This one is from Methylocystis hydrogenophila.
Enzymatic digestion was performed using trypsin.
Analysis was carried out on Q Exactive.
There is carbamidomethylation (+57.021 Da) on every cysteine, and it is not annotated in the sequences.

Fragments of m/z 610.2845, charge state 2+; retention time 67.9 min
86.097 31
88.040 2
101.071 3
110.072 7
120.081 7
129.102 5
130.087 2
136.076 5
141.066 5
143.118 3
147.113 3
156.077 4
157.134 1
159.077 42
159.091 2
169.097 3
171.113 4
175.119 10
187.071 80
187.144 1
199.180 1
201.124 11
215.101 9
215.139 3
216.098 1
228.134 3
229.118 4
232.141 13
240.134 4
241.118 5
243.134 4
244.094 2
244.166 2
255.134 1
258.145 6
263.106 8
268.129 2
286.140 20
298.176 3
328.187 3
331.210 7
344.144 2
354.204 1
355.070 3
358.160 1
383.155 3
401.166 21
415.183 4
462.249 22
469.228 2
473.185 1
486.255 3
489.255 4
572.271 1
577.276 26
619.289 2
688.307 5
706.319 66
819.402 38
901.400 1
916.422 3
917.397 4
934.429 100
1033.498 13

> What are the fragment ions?
175.119: y1
232.141: y2
331.210: y3
462.249: y4
577.276: y5
706.319: y6
819.402: y7
934.429: y8
1033.498: y9
187.071: b2
286.140: b3
401.166: b4
688.307: y6-H2O
916.422: y8-H2O
917.397: y8-NH3
268.129: b3-H2O
383.155: b4-H2O
88.040: a1
159.077: a2
258.145: a3
143.118: internal AV-CO
171.113: internal AV
201.124: internal DI-CO
215.101: internal VD
215.139: internal IE-CO
229.118: internal DI
243.134: internal IE
328.187: internal VDI
358.160: internal DIE
473.185: internal DIED
86.097: imm(L/I)

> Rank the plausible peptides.
DAVDIEDMVGR (prob. 99%)

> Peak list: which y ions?
y1, y2, y3, y4, y5, y6, y7, y8 and y9.

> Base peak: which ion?
The peak at m/z 934.429 comes from y8, that is, the last 8 residues (DIEDMVGR), charge 1+.

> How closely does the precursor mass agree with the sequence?
With a calculated m/z of 610.2848, the error comes to -0.5 ppm.

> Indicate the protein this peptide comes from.
Pyruvate kinase (pyk, A0A3G8M4A2, Methylocystis rosea), residues 422 to 432.